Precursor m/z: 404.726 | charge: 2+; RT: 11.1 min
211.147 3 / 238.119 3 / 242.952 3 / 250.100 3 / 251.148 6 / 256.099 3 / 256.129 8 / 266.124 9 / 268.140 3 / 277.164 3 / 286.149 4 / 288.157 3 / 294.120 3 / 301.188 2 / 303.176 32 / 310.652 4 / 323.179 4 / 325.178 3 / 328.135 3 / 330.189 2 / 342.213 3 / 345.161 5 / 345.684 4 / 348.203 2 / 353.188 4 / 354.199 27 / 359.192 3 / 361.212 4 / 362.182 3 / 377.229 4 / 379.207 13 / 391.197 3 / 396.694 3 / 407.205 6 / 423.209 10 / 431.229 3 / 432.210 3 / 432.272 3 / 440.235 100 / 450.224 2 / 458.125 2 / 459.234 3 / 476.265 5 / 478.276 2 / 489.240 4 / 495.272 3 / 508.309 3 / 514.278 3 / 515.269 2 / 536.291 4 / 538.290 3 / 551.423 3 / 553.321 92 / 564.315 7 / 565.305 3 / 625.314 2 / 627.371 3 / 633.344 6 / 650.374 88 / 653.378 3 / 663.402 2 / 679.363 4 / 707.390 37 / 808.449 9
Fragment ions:
y2 +QR: 303.176
y3 +H: 440.235
y4 +L: 553.321
y4(2+): 277.164
y5 +P: 650.374
y6 +G: 707.390
y6(2+): 354.199
b3 +TGP: 256.129
y2-NH3: 286.149
y3-NH3: 423.209
y4-NH3: 536.291
y5-NH3: 633.344
y6-NH3(2+): 345.684
b3-H2O: 238.119
LH internal: 251.148
HQ internal: 266.124
PLH internal: 348.203
LHQ internal: 379.207
Interpretation: TGPLHQR (confidence 0.99)
Modifications: none
Formula: C34H57N13O10
Theoretical neutral mass: 807.4351 Da
Species: Caulobacter vibrioides
Precursor neutral mass: 807.437 Da
Stretches of unproven order: Q6-R7

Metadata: Derived from Caulobacter vibrioides NA1000. Recorded for this sample: strain: NA1000; material: whole cells. Proteins were proteolysed with trypsin. The instrument in this experiment was timsTOF Pro.